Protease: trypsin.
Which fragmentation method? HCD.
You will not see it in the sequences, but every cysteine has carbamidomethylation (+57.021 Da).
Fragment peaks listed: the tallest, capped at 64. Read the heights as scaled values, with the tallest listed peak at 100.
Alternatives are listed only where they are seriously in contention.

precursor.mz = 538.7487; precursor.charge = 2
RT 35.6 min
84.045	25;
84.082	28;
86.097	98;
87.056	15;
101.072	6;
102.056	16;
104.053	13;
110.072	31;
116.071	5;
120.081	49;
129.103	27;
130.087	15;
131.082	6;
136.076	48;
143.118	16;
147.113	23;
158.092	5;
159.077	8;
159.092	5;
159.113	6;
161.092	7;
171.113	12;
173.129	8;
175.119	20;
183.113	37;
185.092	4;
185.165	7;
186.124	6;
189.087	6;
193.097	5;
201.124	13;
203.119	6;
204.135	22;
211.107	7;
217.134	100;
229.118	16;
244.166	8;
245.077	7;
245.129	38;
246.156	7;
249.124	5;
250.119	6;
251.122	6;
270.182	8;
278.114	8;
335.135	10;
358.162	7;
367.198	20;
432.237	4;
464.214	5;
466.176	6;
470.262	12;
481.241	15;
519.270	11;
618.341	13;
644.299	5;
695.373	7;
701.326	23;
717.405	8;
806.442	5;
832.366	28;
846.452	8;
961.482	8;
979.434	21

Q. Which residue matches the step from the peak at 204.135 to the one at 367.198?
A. Between the peaks lies a gap of 163.063, matching tyrosine (Y), for which the residue mass is 163.063.

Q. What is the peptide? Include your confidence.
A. PFMGYNYGK (almost certain)

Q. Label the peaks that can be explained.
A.
m/z 84.082: imm(K-NH3)
m/z 87.056: imm(N)
m/z 104.053: imm(M)
m/z 120.081: imm(F)
m/z 129.103: y(1)-H2O
m/z 130.087: y(1)-NH3
m/z 136.076: imm(Y)
m/z 147.113: y(1)
m/z 186.124: y(2)-H2O
m/z 204.135: y(2)
m/z 217.134: a(2)
m/z 245.129: b(2)
m/z 250.119: int. YN-CO
m/z 278.114: int. YN
m/z 335.135: int. GYN
m/z 358.162: b(3)-H2O
m/z 367.198: y(3)
m/z 464.214: y(4)-NH3
m/z 466.176: int. MGYN
m/z 481.241: y(4)
m/z 644.299: y(5)
m/z 701.326: y(6)
m/z 832.366: y(7)
m/z 979.434: y(8)

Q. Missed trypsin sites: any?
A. No.

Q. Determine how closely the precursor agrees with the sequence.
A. The calculated m/z is 538.7471, so the error is +2.9 ppm.

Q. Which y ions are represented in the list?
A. y1, y2, y3, y4, y5, y6, y7 and y8.

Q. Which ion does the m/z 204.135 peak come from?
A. The ion y(2) accounts for m/z 204.135: the last 2 residues (GK), charge 1+.